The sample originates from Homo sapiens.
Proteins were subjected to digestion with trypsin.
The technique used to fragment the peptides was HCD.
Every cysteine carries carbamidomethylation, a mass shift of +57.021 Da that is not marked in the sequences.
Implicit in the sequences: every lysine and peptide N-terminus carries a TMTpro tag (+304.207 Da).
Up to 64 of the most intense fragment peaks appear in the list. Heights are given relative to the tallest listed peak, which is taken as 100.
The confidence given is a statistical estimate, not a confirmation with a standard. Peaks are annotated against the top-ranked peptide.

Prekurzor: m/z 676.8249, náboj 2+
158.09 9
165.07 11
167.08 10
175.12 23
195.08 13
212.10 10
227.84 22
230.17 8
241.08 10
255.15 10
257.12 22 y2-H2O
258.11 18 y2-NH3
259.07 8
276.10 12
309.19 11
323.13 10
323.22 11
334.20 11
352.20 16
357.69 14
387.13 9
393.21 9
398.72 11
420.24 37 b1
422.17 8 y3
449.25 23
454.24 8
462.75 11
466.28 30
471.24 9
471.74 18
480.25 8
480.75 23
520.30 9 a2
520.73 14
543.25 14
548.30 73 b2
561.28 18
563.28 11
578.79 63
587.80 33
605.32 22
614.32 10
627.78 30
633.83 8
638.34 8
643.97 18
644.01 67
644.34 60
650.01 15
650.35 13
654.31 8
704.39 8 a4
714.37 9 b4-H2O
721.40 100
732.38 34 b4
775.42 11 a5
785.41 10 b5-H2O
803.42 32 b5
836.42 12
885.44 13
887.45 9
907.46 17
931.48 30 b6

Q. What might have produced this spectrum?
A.
- DQPSAQM[Oxidation]QQ (prob. 99%)

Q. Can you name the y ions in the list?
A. y3.

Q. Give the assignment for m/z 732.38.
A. The ion observed at m/z 732.38 is b4. It represents the first 4 residues (DQPS), charge 1+.

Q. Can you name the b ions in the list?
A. b1, b2, b4, b5 and b6.

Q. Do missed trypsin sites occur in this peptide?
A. None present.